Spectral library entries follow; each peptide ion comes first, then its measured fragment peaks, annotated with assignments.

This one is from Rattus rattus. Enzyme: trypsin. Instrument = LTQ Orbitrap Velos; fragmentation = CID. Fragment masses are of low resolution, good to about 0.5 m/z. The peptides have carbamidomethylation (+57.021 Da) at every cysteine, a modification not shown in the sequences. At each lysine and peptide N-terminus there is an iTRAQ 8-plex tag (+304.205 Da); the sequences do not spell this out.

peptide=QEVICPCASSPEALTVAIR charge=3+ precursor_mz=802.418
* 359.2 -> 12 <y_3>,
* 451.4 -> 20,
* 485.4 -> 28 <y_9^2+>,
* 550.9 -> 13,
* 559.3 -> 13 <y_5>,
* 586.5 -> 26,
* 614.4 -> 30,
* 632.0 -> 30 <b_8^2+>,
* 661.5 -> 19 <b_3>,
* 701.2 -> 19,
* 736.7 -> 35 <y_14^2+>,
* 743.7 -> 13 <y_7>,
* 744.7 -> 12,
* 757.6 -> 23,
* 761.6 -> 21,
* 762.6 -> 12,
* 763.7 -> 11,
* 766.8 -> 19,
* 774.6 -> 44 <b_4>,
* 775.5 -> 19 <b_4 isotope>,
* 845.6 -> 16,
* 872.7 -> 14 <y_8>,
* 911.1 -> 22,
* 923.8 -> 12,
* 924.6 -> 13,
* 934.6 -> 85 <b_5>,
* 935.7 -> 31 <b_5 isotope>,
* 948.9 -> 24,
* 969.6 -> 100 <y_9>,
* 970.6 -> 49 <y_9 isotope>,
* 987.1 -> 71 <y_18^2+>,
* 1010.0 -> 14,
* 1015.4 -> 35 <b_16-H2O^2+>,
* 1056.8 -> 14 <y_10>,
* 1060.3 -> 29,
* 1107.7 -> 19,
* 1116.0 -> 12 <b_18^2+>,
* 1116.6 -> 21,
* 1143.7 -> 16 <y_11>,
* 1436.7 -> 16 <b_10>
Estimated probability: 0.99

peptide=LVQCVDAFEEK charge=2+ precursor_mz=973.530
* 418.3 -> 62 <b_1>,
* 451.4 -> 35 <y_1>,
* 517.3 -> 48 <b_2>,
* 580.4 -> 20 <y_2>,
* 645.4 -> 32 <b_3>,
* 709.5 -> 22 <y_3>,
* 805.6 -> 26 <b_4>,
* 856.5 -> 22 <y_4>,
* 872.2 -> 26,
* 904.7 -> 24 <b_5>,
* 920.3 -> 33,
* 927.6 -> 82 <y_5>,
* 928.6 -> 46 <y_5 isotope>,
* 929.6 -> 16,
* 942.7 -> 18,
* 1019.6 -> 98 <b_6>,
* 1020.6 -> 44 <b_6 isotope>,
* 1042.6 -> 28 <y_6>,
* 1043.6 -> 17 <y_6 isotope>,
* 1090.7 -> 37 <b_7>,
* 1091.7 -> 20 <b_7 isotope>,
* 1237.6 -> 32 <b_8>,
* 1238.6 -> 21 <b_8 isotope>,
* 1301.6 -> 30 <y_8>,
* 1302.7 -> 22 <y_8 isotope>,
* 1308.9 -> 16,
* 1366.6 -> 32 <b_9>,
* 1367.7 -> 23 <b_9 isotope>,
* 1412.6 -> 35,
* 1429.7 -> 26 <y_9>,
* 1430.7 -> 17 <y_9 isotope>,
* 1495.7 -> 27 <b_10>,
* 1496.7 -> 26 <b_10 isotope>,
* 1528.7 -> 44 <y_10>,
* 1529.7 -> 37 <y_10 isotope>,
* 1641.8 -> 100,
* 1642.7 -> 84,
* 1643.7 -> 39,
* 1727.7 -> 32,
* 1728.8 -> 23
Estimated probability: 0.99